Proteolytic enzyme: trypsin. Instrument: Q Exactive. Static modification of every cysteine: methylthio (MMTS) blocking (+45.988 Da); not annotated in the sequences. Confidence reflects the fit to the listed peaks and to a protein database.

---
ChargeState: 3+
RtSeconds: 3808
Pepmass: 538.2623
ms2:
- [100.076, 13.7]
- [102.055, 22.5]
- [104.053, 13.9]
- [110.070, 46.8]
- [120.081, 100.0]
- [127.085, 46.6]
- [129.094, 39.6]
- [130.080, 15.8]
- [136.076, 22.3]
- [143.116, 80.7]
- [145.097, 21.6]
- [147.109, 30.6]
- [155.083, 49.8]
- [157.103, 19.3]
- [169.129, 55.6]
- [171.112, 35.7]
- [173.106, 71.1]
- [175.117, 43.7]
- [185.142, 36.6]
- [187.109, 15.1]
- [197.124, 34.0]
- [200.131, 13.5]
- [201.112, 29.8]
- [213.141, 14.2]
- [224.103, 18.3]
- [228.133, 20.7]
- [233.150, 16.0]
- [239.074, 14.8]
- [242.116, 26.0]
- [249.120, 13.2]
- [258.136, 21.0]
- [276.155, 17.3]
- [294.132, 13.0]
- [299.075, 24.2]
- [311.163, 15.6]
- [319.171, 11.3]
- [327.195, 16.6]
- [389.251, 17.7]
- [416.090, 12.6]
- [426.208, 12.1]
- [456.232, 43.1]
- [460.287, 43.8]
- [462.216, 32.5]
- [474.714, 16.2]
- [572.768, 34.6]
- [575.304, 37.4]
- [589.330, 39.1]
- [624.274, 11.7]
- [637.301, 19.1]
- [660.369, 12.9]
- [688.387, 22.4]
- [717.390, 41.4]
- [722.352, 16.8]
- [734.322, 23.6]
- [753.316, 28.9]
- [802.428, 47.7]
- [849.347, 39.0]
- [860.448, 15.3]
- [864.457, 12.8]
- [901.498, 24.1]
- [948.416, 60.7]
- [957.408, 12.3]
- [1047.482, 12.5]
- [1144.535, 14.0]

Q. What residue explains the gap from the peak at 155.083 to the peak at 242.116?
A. Here the gap is 87.033, a match for serine (S) with its residue mass of 87.032.

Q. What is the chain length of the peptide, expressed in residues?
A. Its length is 15 residues.

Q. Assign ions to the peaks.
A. 175.117 y(1) +R, 319.171 y(3) +GS, 456.232 y(4) +H, 734.322 y(6) +YD, 849.347 y(7) +D, 948.416 y(8) +V, 474.714 y(8)^2, 1047.482 y(9) +V, 1144.535 y(10) +P, 572.768 y(10)^2, 155.083 b(2) +GP, 242.116 b(3) +S, 224.103 b(3)-18, 127.085 a(2), 110.070 imm. H, 136.076 imm. Y

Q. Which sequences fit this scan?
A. GPSLNPVVDYDHGSR
Assignment confidence: high
Runners-up: nothing close
Further peaks fit a co-eluting peptide: ATVNLLGEEK (2+), giving 276.155 y(2), 462.216 y(4), 575.304 y(5), 688.387 y(6), 802.428 y(7), 901.498 y(8)